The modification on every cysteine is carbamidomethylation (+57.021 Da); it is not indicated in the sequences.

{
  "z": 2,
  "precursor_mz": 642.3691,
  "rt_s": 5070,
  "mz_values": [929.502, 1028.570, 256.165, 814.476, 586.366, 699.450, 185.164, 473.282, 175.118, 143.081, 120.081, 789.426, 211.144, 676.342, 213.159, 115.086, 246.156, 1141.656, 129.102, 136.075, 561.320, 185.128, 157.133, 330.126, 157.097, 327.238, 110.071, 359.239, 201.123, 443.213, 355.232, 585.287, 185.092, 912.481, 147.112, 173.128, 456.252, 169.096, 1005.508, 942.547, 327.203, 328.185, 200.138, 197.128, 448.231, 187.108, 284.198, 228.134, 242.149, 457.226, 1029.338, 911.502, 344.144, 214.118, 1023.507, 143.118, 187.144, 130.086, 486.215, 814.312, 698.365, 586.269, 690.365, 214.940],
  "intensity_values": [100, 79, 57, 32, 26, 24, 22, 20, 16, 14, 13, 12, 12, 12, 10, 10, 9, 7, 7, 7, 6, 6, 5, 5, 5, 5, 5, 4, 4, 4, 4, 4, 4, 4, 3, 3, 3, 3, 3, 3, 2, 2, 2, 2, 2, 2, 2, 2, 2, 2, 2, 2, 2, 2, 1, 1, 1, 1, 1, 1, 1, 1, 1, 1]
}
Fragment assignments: 175.118 = y1, 246.156 = y2, 359.239 = y3, 473.282 = y4, 586.366 = y5, 699.450 = y6, 814.476 = y7, 929.502 = y8, 1028.570 = y9, 1141.656 = y10, 143.081 = b2, 256.165 = b3, 355.232 = b4, 585.287 = b6, 698.365 = b7, 456.252 = y4-NH3, 912.481 = y8-NH3, 115.086 = a2, 327.238 = a4, 157.133 = int AI-CO, 185.128 = int AI, 185.164 = int IV-CO, 200.138 = int LN-CO, 213.159 = int IV, 228.134 = int LN, 284.198 = int AIV, 328.185 = int IVD, 330.126 = int VDD, 344.144 = int DDL, 443.213 = int IVDD, 457.226 = int DDLL
Suggested sequence: AAIVDDLLNLAR
Match probability: 99%
Formula: C56H98N16O18; Theoretical neutral mass: 1282.7245 Da; Error: -0.7 ppm; Bond coverage: 10 of 11; From protein: Aminopeptidase N (A0A7M7QIJ2); Organism: Nasonia vitripennis; Order taken from the database: none

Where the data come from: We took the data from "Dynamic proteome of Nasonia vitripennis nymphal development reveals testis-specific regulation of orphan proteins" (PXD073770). Sample from Nasonia vitripennis. Protein cleavage by trypsin. What were the spectra measured on? Q Exactive HF.